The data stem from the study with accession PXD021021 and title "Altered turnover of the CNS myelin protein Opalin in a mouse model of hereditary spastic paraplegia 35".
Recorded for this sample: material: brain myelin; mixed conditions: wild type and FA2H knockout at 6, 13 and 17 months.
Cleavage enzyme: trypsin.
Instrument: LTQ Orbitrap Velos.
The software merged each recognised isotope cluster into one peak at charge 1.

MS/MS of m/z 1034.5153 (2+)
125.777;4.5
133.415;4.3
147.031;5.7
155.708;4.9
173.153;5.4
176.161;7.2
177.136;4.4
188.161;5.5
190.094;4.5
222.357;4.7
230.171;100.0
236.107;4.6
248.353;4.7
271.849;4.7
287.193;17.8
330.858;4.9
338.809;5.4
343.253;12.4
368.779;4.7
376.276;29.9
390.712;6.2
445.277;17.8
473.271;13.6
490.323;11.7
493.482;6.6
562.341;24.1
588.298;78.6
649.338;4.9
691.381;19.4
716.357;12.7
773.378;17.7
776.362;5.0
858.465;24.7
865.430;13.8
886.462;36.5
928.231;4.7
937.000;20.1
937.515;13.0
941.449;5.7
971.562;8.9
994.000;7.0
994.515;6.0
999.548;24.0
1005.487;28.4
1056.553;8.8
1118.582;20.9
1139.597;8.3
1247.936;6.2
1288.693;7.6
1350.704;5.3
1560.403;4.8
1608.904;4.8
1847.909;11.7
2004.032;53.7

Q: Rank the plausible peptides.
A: (tmt)-GWDQGLLGM(ox)C(pam)EGEK(tmt)
ID confidence: 99%

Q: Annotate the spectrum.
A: 230.171 (whole tag); 287.193 (b1); 376.276 (y1); 445.277 (a2); 473.271 (b2); 562.341 (y3); 588.298 (b3); 691.381 (y4); 716.357 (b4); 773.378 (b5); 858.465 (a6); 865.430 (y5); 886.462 (b6); 999.548 (b7); 1005.487 (y7-CH4SO)